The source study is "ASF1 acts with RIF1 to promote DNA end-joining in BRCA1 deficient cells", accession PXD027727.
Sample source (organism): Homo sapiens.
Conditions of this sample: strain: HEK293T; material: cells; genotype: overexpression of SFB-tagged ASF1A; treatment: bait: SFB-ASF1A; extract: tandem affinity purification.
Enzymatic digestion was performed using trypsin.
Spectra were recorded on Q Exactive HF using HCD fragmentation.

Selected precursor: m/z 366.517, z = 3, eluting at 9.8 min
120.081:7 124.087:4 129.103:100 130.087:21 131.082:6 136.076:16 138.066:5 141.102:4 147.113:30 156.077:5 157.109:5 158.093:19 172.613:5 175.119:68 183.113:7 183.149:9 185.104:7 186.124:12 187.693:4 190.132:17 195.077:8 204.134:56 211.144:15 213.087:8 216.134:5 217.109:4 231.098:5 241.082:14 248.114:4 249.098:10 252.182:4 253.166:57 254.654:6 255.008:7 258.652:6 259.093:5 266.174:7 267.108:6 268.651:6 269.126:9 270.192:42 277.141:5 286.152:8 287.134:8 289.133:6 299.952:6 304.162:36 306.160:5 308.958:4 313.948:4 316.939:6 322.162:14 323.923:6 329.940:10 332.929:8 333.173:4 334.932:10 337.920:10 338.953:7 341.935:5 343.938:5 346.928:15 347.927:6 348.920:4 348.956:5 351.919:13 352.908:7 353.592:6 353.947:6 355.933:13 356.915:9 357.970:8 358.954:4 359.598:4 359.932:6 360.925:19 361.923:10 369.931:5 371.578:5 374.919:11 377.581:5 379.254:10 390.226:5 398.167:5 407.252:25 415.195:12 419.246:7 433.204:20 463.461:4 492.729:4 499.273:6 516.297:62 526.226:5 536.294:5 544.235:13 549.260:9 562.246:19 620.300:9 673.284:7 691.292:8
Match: LRHEEEER [0.99]
Calculated monoisotopic mass: 1096.5261 Da; Matched intensity: 33%; Source protein: GRB10-interacting GYF protein 2 (GIGYF2, Q6Y7W6); Precursor neutral mass: 1096.529 Da
Marked peaks: 175.12 y1; 304.16 y2; 433.20 y3; 217.11 y3^2+; 562.25 y4; 691.29 y5; 492.73 y7^2+; 270.19 b2; 407.25 b3; 536.29 b4; 268.65 b4^2+; 333.17 b5^2+; 157.11 y1-18; 158.09 y1-17; 286.15 y2-18; 287.13 y2-17; 415.20 y3-18; 544.24 y4-18; 673.28 y5-18; 252.18 b2-18; 253.17 b2-17; 390.23 b3-17; 379.25 a3